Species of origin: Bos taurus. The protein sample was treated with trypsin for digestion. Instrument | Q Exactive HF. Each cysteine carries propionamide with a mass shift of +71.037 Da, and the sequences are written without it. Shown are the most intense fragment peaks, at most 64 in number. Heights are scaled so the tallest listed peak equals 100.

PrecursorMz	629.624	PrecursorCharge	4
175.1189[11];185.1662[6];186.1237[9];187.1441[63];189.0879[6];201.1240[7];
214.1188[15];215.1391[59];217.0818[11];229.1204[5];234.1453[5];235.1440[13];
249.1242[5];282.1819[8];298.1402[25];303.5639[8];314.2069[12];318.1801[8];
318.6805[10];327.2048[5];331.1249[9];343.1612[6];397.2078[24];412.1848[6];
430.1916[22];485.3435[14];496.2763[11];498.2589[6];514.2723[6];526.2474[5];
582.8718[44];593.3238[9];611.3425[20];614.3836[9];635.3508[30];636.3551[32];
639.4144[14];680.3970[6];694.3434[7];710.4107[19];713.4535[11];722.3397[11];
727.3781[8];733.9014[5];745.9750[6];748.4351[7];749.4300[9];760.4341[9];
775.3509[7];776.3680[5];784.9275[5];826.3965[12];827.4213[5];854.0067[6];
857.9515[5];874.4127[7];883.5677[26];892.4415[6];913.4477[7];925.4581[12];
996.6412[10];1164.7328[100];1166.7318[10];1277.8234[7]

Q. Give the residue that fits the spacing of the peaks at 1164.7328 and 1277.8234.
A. The spacing comes out at 113.0906. That corresponds to leucine or isoleucine (L/I), residue mass 113.0841.

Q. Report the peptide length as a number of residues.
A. 24 residues in total.

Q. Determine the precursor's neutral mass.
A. Using (m/z − 1.00728) × 4, the mass is 2514.467 Da.

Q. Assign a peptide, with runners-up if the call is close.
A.
  TLVPAEVVSENVIPALGLVEPIKK (high, 99%)

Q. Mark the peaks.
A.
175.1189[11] n/a;185.1662[6] n/a;186.1237[9] NV-CO internal;187.1441[63] a(2)+;189.0879[6] SE-CO internal;201.1240[7] EV-CO internal;
214.1188[15] NV internal;215.1391[59] b(2)+;217.0818[11] SE internal;229.1204[5] EV internal;234.1453[5] n/a;235.1440[13] n/a;
249.1242[5] n/a;282.1819[8] IPA internal;298.1402[25] PAE internal;303.5639[8] n/a;314.2069[12] b(3)+;318.1801[8] n/a;
318.6805[10] n/a;327.2048[5] NVI internal;331.1249[9] SEN internal;343.1612[6] ENV internal;397.2078[24] VPAE internal;412.1848[6] n/a;
430.1916[22] VSEN internal;485.3435[14] y(4)+;496.2763[11] PAEVV internal;498.2589[6] n/a;514.2723[6] n/a;526.2474[5] n/a;
582.8718[44] y(11)++;593.3238[9] b(6)-H2O+;611.3425[20] b(6)+;614.3836[9] y(5)+;635.3508[30] n/a;636.3551[32] n/a;
639.4144[14] y(12)++;680.3970[6] n/a;694.3434[7] n/a;710.4107[19] b(7)+;713.4535[11] y(6)+;722.3397[11] n/a;
727.3781[8] n/a;733.9014[5] n/a;745.9750[6] y(14)++;748.4351[7] n/a;749.4300[9] n/a;760.4341[9] n/a;
775.3509[7] n/a;776.3680[5] n/a;784.9275[5] n/a;826.3965[12] n/a;827.4213[5] n/a;854.0067[6] y(16)++;
857.9515[5] n/a;874.4127[7] n/a;883.5677[26] y(8)+;892.4415[6] n/a;913.4477[7] n/a;925.4581[12] n/a;
996.6412[10] y(9)+;1164.7328[100] y(11)+;1166.7318[10] n/a;1277.8234[7] y(12)+

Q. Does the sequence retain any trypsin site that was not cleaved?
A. Cleavage did not occur after K23; the total is 1.

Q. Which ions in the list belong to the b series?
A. b2, b3, b6 and b7.